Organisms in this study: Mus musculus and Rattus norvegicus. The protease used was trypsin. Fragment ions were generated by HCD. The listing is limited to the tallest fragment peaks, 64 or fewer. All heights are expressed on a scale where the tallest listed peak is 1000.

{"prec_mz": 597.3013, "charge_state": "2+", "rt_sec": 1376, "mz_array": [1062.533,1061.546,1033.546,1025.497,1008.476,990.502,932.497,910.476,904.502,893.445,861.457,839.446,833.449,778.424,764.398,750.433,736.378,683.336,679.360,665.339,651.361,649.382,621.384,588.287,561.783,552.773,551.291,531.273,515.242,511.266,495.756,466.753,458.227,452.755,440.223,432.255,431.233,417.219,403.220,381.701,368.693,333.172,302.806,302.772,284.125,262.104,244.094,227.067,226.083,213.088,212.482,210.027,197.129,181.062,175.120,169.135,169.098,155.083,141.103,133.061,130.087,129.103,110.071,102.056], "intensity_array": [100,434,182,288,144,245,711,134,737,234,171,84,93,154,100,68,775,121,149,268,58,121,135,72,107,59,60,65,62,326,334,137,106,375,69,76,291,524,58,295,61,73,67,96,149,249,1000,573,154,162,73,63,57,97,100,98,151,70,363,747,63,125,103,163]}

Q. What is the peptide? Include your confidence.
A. APDARPAGPVEN
Chance of being right: 99%

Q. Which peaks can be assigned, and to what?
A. 244.094 y2-H2O | 736.378 b8 | 133.061 y1 | 904.502 a10 | 932.497 b10 | 417.219 b9++ | 1061.546 b11 | 141.103 a2 | 511.266 b5 | 1025.497 y10 | 262.104 y2 | 893.445 y9-NH3 | 1033.546 a11 | 102.056 imm E | 213.088 internal-PD | 169.098 b2 | 679.360 b7 | 284.125 b3 | 1008.476 y10-NH3 | 466.753 b10++ | 910.476 y9 | 683.336 y7 | 561.783 y11++ | 458.227 y4 | 169.135 internal-PV-CO | 839.446 y8 | 588.287 p-H2O++ | 155.083 internal-GP | 531.273 b11++ | 515.242 y5 | 368.693 b8++ | 552.773 y11-H2O++ | 651.361 a7 | 197.129 internal-PV

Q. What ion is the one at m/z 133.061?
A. m/z 133.061 is identified as y1, representing the last residue (N), charge 1+.

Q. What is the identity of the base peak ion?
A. Peak at m/z 244.094, assigned y2-H2O: the last 2 residues (EN), charge 1+ after loss of water.